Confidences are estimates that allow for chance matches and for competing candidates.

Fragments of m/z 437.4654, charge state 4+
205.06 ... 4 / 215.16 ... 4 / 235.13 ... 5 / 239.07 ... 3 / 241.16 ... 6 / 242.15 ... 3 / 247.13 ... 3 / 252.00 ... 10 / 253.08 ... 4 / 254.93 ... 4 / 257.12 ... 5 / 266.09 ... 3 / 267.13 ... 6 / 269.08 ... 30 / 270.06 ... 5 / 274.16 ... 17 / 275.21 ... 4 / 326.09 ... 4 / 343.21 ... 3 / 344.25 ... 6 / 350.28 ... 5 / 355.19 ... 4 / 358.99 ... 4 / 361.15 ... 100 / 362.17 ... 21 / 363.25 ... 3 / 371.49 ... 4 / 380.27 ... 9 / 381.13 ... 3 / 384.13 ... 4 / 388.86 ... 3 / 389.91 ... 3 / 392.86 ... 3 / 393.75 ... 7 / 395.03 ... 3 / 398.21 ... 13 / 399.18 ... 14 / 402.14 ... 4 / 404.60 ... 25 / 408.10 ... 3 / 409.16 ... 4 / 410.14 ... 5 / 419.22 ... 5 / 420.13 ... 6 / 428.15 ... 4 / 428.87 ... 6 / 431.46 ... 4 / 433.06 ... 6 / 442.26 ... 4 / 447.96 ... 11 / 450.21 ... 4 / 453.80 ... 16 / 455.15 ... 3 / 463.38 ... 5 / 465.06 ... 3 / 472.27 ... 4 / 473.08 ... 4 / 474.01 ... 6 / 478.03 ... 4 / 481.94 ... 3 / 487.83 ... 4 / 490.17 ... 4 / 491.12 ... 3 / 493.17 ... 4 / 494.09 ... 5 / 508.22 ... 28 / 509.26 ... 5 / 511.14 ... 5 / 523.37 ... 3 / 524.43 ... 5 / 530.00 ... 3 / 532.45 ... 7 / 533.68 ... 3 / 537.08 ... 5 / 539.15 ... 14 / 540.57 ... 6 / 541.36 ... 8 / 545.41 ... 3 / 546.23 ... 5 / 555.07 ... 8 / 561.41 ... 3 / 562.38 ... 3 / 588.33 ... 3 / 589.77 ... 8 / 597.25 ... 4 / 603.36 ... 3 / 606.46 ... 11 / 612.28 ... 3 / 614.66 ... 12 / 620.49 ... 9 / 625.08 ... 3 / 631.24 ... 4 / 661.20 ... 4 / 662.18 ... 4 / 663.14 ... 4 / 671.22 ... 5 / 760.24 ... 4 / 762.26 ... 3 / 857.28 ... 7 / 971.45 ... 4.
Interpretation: MHELNHKGEYFSVR
How sure: secure
Other candidates: none
Modified residues: none | Chemical formula: C77H115N23O22S | Calculated mass: 1745.8308 Da | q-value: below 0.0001 | Neutral mass: 1745.832 Da | Order not fixed by the main ion series: M1-H2, N5-H6, G8-E9, V13-R14
Ions assigned: 361.15 [y3] | 269.08 [b2] | 508.22 [y4] | 362.17 [y3 M+1] | 274.16 [y2] | 539.15 [b9++ or y13+++] | 398.21 [b3] | 252.00 [b2-NH3] | 620.49 [b10++] | 857.28 [y7] | 509.26 [y4 M+1] | 511.14 [b4] | 671.22 [y5] | 343.21 [y3-H2O] | 762.26 [b6]

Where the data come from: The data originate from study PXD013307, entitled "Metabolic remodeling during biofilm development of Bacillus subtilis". Sampled organism(s): Bacillus subtilis subsp. subtilis NCIB 3610 = ATCC 6051 = DSM 10. Conditions of this sample: strain: NCIB 3610; material: pellicle biofilm cells; time: 28 h. The proteins underwent trypsin digestion. Peptides were fragmented with HCD. Fragments were measured at unit resolution, so match them within 0.5 m/z.